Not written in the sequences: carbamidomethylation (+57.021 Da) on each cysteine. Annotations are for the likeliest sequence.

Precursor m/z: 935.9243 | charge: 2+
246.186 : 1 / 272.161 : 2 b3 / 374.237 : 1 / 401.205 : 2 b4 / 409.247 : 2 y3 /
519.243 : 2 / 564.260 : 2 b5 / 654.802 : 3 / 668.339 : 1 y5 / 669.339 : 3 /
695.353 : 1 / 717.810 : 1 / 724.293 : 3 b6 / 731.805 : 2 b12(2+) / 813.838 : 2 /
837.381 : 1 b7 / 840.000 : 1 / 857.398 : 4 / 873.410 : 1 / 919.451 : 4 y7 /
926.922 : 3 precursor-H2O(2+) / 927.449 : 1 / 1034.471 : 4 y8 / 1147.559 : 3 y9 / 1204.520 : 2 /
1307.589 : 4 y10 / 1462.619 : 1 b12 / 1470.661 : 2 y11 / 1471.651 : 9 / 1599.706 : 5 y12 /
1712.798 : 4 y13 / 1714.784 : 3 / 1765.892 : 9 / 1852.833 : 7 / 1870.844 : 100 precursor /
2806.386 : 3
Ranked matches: {"SALEYCLDNHMQYVK": 0.99}
Calculated monoisotopic mass: 1869.8390 Da
Share of listed intensity explained: 73%
Cleavages seen: 9 of 14
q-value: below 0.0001
Measured neutral mass: 1869.834 Da
Residues whose order the peaks leave open: S1-A2, N9-H10, M11-Q12, Y13-K15

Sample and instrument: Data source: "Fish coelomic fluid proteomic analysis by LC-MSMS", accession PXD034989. Proteins were digested with trypsin. Instrument for these spectra: timsTOF Pro.